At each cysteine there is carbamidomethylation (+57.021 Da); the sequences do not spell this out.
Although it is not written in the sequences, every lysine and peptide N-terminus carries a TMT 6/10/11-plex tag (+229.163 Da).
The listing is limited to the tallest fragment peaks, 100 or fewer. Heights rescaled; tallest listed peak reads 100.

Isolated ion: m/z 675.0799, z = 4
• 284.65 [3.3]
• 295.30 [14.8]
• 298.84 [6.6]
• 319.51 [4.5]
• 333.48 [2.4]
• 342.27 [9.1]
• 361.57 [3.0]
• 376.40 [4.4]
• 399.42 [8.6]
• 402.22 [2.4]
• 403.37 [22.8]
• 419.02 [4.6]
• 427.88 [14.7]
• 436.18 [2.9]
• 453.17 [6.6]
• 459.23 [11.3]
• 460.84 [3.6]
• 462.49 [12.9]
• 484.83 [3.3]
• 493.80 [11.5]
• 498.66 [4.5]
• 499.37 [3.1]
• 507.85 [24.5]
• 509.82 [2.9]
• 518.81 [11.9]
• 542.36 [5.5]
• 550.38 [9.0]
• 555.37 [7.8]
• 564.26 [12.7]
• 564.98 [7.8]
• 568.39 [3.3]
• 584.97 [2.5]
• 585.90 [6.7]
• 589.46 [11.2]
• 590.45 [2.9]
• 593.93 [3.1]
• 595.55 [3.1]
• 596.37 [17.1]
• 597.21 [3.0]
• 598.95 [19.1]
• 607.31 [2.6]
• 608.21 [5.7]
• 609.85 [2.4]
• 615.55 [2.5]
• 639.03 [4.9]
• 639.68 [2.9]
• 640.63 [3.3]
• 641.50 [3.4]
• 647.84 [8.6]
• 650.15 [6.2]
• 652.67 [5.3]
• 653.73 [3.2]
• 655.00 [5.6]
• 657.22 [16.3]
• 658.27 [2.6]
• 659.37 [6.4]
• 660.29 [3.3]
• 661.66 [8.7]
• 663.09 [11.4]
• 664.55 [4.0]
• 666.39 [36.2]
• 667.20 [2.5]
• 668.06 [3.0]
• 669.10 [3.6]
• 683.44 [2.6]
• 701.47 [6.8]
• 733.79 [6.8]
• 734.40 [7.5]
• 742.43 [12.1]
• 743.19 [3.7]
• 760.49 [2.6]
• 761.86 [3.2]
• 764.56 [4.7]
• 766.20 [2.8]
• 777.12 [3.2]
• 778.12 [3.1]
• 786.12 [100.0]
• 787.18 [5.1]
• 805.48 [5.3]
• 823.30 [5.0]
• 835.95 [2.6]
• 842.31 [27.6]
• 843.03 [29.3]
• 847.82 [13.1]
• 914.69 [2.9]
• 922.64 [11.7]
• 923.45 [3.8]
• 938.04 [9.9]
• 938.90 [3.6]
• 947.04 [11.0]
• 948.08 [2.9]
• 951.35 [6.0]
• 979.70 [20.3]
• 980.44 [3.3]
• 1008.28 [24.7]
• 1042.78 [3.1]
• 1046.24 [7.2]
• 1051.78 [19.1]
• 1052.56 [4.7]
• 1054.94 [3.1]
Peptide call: ATGHSGGGCISQGQSYDTDKGR [confident]
Modified residues: only the fixed ones
Precursor error: -2.7 ppm
Explained intensity: 50%
Bond coverage: 12 of 21
Protein match: protein-ribulosamine 3-kinase (Fn3krp, F7F739)
Protein positions: 542-563
Taxon: Rattus norvegicus
Order taken from the database: A1-T2, Q12-D17, T18-D19, K20-R22
Peak identities: 295.30 (y3^2) | 342.27 (b5^2) | 399.42 (b7^2) | 402.22 (b2) | 403.37 (y5^2) | 427.88 (b8^2) | 459.23 (b3) | 507.85 (b9^2) | 564.26 (b10^2) | 589.46 (y3) | 590.45 (y3 13C) | 596.37 (b4) | 597.21 (b4 13C) | 598.95 (b11-H2O^2) | 666.39 (y17-H2O^3 or b5-NH3) | 683.44 (b5) | 742.43 (y11^2) | 786.12 (y12^2) | 805.48 (y5) | 922.64 (y14^2) | 938.04 (b17-H2O^2) | 947.04 (b17^2) | 979.70 (y16^2) | 1008.28 (y17^2) | 1051.78 (y18^2)

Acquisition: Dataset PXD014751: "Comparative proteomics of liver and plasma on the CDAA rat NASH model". Sample source (organism): Rattus norvegicus. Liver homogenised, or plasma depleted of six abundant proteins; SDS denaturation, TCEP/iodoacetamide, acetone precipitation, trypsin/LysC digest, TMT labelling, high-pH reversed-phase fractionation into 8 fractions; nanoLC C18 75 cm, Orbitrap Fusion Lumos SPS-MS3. Sample conditions: strain: Han Wistar (RjHan:WI); time: 12 weeks on diet; diet: CDAA and CSAA animals mixed in one TMT plex. Enzyme used for proteolysis: trypsin. Peptides were fragmented with CID and the spectra were recorded on Orbitrap Fusion Lumos. The fragment scans are low resolution (about ±0.5 m/z).